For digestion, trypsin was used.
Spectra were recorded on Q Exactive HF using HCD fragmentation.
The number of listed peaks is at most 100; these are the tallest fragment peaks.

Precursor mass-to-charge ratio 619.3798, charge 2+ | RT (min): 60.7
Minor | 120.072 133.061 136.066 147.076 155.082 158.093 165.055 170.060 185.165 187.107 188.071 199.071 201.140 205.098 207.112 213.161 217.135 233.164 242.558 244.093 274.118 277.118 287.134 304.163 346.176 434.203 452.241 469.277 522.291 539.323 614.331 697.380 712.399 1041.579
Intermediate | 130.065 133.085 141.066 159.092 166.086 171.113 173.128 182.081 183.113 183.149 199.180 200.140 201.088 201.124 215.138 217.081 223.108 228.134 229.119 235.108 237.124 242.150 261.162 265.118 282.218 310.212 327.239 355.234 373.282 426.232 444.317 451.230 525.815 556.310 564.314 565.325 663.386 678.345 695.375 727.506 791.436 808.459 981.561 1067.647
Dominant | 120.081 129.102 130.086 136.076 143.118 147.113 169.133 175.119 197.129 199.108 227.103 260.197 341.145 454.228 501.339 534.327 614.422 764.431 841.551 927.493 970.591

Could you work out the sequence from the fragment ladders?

A neutral mass of 1236.745 Da follows from the precursor at m/z 619.3798 with charge 2+.

y ions, from the C-terminus, starting at water plus a proton (19.018):
y1 147.113: +128.095 = K
y2 260.197: +113.084 = L/I
y3 373.282: +113.085 = L/I
y4 444.317: +71.035 = A
y5 501.339: +57.022 = G
y6 614.422: +113.083 = L/I
y7 727.506: +113.084 = L/I
y8 841.551: +114.045 = N
y9 970.591: +129.040 = E
y10 1067.647: +97.056 = P
Gap between the last y ion and the whole peptide (MH+): 170.11 = tentatively A + V, or G + L/I, order unknown

From these steps alone: <gap 170.11>PENLLGALLK. Mass does not tell L from I, so L stands for either.

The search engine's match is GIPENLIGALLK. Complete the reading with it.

Gap 170.11 -> GI (170.106)
The whole peptide comes to 1236.744 Da, against 1236.745 measured.

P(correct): 99%
Annotation: y1 +K 147.113; y2 +L 260.197; y3 +L 373.282; y4 +A 444.317; y5 +G 501.339; y6 +I 614.422; y7 +L 727.506; y8 +N 841.551; y9 +E 970.591; y10 +P 1067.647; y10²⁺ 534.327; b2 +GI 171.113; y1-H2O 129.102; y1-NH3 130.086; y10-NH3²⁺ 525.815; a2 143.118; internal IGA 242.150; internal PEN 341.145; internal LIGA 355.234; internal IPEN 454.228